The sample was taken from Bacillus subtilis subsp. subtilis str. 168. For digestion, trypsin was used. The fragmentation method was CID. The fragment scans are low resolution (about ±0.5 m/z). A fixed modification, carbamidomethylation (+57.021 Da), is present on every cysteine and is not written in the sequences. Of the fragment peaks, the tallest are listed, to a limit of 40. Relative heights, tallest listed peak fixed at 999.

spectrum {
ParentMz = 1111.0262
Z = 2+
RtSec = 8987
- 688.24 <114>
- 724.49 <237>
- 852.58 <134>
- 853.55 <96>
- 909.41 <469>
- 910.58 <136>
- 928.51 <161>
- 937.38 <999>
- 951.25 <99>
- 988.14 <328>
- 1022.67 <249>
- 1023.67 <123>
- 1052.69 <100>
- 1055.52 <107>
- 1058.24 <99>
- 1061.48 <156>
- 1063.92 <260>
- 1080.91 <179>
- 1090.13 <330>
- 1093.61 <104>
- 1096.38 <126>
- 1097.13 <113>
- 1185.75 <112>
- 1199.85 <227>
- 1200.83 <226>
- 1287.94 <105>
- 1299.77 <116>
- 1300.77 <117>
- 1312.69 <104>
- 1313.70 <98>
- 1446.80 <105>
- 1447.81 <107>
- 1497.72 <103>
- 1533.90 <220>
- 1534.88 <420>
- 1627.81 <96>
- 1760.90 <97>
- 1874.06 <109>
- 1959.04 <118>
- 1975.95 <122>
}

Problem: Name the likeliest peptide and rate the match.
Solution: [+43.0058]-GFTPEISFNYLGQFDSEVK, probable, 85%

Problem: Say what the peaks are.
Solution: 724.49 y6, 852.58 y7, 909.41 y8, 910.58 y8 iso1, 937.38 y16^2+, 1022.67 y9, 1023.67 y9 iso1, 1061.48 y18^2+, 1185.75 y10, 1299.77 y11, 1300.77 y11 iso1, 1312.69 b11, 1313.70 b11 iso1, 1446.80 y12, 1447.81 y12 iso1, 1497.72 b13, 1533.90 y13, 1627.81 b14-NH3, 1959.04 b17-NH3, 1975.95 b17

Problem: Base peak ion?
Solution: That's y16^2+ at m/z 937.38, in other words the last 16 residues (PEISFNYLGQFDSEVK), charge 2+.

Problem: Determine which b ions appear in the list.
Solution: b11, b13 and b17.

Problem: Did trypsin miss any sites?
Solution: No missed sites.

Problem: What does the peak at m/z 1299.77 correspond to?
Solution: The signal at m/z 1299.77 is annotated y11: the last 11 residues (NYLGQFDSEVK), charge 1+.